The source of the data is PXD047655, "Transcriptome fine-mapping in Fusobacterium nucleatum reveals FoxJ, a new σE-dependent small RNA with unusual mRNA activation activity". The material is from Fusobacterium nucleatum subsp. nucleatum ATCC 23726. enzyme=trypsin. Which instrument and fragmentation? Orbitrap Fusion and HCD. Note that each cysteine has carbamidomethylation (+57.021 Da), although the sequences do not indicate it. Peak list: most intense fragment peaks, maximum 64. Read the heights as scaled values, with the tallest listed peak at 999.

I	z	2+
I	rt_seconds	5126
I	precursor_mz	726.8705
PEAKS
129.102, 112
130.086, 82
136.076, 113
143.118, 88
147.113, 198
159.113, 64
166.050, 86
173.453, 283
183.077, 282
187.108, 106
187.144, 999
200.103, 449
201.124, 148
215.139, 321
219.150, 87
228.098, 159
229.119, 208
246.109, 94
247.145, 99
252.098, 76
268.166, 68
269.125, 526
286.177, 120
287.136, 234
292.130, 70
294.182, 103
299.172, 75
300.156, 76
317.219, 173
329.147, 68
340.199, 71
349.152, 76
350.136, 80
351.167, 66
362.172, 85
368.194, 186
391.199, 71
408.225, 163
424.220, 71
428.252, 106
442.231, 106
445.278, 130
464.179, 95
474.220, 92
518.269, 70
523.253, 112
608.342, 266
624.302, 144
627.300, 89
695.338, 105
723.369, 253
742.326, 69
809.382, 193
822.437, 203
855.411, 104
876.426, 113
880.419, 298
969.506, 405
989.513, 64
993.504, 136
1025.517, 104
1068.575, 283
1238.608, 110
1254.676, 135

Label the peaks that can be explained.
147.113 [y1], 294.182 [y2], 408.225 [y3], 523.253 [y4], 624.302 [y5], 695.338 [y6], 809.382 [y7], 880.419 [y8], 993.504 [y9], 1238.608 [y12], 215.139 [b2], 129.102 [y1-H2O], 130.086 [y1-NH3], 391.199 [y3-NH3], 442.231 [b5-H2O], 187.144 [a2], 228.098 [int. SSA-H2O], 246.109 [int. SSA], 269.125 [int. NAT-H2O], 287.136 [int. NAT], 299.172 [int. IAN]

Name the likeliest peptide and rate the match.
1. TLSSAIANATN[+0.9840]NFK 98%

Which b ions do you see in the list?
b2.

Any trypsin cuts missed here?
No.

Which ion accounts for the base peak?
The ion at m/z 187.144 is a2, corresponding to the first 2 residues (TL), charge 1+, minus CO.